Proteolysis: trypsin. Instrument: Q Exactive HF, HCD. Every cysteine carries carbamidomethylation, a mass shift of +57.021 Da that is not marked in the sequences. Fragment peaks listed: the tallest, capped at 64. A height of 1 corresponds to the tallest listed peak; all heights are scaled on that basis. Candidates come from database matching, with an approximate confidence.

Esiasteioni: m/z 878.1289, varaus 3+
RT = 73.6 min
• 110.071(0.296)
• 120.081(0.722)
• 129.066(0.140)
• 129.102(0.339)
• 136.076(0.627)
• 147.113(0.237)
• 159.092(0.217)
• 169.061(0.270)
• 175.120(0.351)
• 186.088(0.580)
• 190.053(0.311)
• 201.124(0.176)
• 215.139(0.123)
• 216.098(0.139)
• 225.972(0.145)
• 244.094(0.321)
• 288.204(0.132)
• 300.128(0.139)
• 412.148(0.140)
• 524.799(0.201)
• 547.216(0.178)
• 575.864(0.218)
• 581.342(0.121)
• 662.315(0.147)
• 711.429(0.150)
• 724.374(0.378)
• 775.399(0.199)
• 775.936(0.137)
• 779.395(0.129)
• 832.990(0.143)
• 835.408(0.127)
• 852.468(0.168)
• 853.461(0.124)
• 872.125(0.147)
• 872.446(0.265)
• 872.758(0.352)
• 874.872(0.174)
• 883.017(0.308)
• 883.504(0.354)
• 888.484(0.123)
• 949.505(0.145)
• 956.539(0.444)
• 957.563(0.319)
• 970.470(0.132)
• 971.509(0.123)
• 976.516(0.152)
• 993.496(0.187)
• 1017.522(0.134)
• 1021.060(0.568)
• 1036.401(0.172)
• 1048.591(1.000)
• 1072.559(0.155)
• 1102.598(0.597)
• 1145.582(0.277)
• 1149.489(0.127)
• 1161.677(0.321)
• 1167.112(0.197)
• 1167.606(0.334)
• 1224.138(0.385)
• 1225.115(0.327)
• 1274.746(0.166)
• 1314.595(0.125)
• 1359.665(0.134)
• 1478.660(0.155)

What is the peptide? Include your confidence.
GQNEYEFTLEFLLPVKPEVSHR
Estimated confidence: 90%

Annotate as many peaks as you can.
1048.591  y9
120.081  imm. F
136.076  imm. Y
1102.598  y18++
186.088  b2
1021.060  y17++
956.539  y16++
1224.138  y20++
724.374  y6
175.120  y1
1167.606  y19++ 13C
244.094  NE internal
1161.677  y10
883.017  y15++
110.071  imm. H
169.061  b2-NH3
872.446  parent-NH3+++
524.799  y9++
1167.112  y19++
852.468  y7
1274.746  y11
872.125  parent-H2O+++
412.148  b4-NH3
216.098  NE-CO internal
300.128  b3
775.936  y13++
215.139  TL internal
581.342  y10++